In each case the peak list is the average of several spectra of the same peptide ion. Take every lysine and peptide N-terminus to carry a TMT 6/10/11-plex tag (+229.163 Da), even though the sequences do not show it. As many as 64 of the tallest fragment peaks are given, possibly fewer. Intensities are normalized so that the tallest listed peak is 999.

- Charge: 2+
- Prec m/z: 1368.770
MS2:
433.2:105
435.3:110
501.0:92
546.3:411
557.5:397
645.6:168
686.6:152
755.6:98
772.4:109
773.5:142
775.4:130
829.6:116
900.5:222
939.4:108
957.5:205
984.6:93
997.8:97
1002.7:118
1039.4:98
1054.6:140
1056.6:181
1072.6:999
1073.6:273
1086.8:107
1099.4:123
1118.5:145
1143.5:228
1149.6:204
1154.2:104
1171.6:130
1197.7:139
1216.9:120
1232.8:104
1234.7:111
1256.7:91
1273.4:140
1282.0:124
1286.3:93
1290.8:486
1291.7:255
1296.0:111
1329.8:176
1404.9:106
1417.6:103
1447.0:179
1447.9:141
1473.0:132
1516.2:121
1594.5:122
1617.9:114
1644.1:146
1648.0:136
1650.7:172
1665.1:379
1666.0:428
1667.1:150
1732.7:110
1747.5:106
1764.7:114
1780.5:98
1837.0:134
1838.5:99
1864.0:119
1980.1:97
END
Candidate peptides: {"LVDTNGAGDAFVGGFLSQLVLGK": "99%"}
Mods: only the fixed ones
Monoisotopic mass: 2735.5264 Da
Matched intensity: 56%
Backbone bonds with an ion: 13 of 22
Stretches of unproven order: V2-D3, T4-N5, V12-F15, L16-L19, G22-K23
Fragment matches:
- 433.2: y2
- 546.3: y3
- 557.5: b3
- 645.6: y4
- 755.6: b5-NH3
- 772.4: b5
- 829.6: b6
- 900.5: b7
- 939.4: b8-H2O
- 957.5: b8
- 1054.6: b9-H2O
- 1072.6: b9
- 1073.6: b9 M+1
- 1086.8: y8
- 1143.5: b10
- 1197.7: y22++
- 1290.8: y10 or b11
- 1329.8: y11-H2O
- 1447.0: y12
- 1447.9: y12 M+1
- 1648.0: y14-NH3
- 1650.7: b15
- 1665.1: y14
- 1666.0: y14 M+1
- 1837.0: y16

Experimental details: Derived from Zea mays. Acquired with CID fragmentation. Fragments were measured at unit resolution, so match them within 0.5 m/z.